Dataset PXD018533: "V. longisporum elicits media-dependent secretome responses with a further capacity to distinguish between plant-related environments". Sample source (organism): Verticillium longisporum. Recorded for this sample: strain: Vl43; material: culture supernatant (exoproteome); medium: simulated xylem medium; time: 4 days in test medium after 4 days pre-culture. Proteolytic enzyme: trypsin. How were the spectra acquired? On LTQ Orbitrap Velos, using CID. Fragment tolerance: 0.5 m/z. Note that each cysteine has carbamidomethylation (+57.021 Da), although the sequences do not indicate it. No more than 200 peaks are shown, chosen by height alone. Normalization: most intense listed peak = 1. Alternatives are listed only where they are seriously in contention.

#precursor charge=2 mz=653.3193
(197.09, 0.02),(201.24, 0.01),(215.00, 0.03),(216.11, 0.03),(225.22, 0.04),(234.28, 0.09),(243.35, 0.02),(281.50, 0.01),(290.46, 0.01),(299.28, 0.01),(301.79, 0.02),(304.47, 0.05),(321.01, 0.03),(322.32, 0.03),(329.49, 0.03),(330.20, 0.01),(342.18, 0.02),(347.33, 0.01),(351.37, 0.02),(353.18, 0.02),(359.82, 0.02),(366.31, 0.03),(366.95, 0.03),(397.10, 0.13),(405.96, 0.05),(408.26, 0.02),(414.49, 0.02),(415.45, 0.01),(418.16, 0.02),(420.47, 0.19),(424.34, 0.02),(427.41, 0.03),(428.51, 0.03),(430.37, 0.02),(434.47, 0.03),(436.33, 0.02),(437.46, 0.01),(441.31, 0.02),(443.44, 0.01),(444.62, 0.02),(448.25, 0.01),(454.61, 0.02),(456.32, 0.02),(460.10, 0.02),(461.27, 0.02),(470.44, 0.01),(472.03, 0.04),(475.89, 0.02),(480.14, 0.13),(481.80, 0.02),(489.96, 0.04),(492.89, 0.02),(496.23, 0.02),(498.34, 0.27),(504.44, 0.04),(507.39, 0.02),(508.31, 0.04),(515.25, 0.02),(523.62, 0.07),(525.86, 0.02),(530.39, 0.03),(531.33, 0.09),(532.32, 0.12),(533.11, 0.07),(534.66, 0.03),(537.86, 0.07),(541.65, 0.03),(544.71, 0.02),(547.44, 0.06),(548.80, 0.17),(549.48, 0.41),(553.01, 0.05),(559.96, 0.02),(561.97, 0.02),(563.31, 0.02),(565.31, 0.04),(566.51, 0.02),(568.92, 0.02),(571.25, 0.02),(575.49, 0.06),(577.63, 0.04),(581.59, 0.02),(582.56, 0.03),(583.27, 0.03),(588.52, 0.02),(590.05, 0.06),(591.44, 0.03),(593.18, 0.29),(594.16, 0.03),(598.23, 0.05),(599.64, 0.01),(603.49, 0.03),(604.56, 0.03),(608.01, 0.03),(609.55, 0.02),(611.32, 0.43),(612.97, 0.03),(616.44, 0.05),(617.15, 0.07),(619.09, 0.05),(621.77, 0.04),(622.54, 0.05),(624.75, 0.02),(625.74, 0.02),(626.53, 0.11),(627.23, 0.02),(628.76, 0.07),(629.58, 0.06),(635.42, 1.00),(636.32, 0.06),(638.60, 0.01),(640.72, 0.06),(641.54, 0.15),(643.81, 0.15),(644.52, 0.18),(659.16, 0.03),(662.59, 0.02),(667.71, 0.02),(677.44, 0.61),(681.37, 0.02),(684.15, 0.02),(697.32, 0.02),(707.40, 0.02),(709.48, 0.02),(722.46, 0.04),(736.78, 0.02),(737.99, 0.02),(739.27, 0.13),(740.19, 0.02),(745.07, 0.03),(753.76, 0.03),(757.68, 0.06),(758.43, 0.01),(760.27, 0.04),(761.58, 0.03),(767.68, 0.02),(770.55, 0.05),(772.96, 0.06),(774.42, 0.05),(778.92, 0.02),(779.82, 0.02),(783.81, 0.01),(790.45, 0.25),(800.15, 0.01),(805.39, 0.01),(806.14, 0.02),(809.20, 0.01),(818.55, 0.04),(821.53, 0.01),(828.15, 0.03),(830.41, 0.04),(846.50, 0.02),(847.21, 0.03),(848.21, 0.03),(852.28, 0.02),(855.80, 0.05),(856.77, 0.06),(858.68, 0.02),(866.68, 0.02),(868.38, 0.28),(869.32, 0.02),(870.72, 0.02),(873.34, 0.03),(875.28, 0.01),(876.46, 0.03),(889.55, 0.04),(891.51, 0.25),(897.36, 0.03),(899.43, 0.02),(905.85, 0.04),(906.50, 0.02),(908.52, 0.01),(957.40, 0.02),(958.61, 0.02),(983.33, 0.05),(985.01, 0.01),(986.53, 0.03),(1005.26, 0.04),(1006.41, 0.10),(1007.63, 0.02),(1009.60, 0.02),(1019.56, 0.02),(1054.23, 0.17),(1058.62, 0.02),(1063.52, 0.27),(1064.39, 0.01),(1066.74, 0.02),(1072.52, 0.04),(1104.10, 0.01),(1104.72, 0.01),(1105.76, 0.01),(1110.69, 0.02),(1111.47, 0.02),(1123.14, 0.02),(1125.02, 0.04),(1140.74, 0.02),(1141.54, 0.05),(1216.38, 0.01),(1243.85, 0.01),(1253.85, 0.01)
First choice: ELGDTLQEWSK
Match confidence: 0.99
Mods: none
Formula: C57H88N14O21
Intensity explained: 36%
Bonds covered: 8 of 10
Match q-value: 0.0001
Residues whose order the peaks leave open: E1-L2, S10-K11
Peak assignments:
225.22: b2-H2O
234.28: y2
397.10: b4-H2O
420.47: y3
498.34: b5-H2O
531.33: y4-H2O
532.32: y4-NH3 or y9²⁺
549.48: y4
611.32: b6-H2O
644.52: precursor-H2O²⁺
677.44: y5
739.27: b7-H2O
740.19: b7-H2O 13C
790.45: y6
868.38: b8-H2O
891.51: y7
1006.41: y8
1063.52: y9
1064.39: y9 13C
1072.52: b9
1141.54: b10-H2O